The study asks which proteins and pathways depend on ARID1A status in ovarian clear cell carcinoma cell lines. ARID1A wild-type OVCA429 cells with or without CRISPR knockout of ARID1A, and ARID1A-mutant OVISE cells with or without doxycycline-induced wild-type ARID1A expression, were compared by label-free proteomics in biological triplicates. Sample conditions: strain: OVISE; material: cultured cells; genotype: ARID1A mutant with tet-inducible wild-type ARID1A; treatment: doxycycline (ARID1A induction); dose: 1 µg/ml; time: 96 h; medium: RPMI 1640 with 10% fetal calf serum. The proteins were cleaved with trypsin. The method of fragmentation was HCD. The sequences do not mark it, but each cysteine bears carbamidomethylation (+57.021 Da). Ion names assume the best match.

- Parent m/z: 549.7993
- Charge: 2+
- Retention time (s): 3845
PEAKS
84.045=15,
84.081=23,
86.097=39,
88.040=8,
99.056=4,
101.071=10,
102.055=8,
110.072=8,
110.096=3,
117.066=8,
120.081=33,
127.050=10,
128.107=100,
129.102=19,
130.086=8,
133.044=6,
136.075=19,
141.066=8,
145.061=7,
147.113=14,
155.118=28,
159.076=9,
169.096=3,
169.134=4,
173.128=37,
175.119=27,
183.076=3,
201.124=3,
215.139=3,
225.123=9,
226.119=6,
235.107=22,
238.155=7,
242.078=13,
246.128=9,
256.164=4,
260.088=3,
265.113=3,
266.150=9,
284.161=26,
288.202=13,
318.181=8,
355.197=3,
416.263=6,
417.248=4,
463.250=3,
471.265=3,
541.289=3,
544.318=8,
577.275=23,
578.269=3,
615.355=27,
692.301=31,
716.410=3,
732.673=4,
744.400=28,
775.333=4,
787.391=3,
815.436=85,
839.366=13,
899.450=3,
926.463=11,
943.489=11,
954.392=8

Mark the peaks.
175.119 y(1); 288.202 y(2); 416.263 y(3); 544.318 y(4); 615.355 y(5); 744.400 y(6); 815.436 y(7); 943.489 y(8); 284.161 b(2); 355.197 b(3); 926.463 y(8)-NH3; 463.250 y(8)-H2O(2+); 266.150 b(2)-H2O; 128.107 a(1); 256.164 a(2); 541.289 precursor-NH3(2+); 84.045 E-H2O immonium; 86.097 L/I immonium; 101.071 Q immonium; 102.055 E immonium

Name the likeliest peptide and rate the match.
[Acetyl]-LQAEAQQLR
P(correct): 99%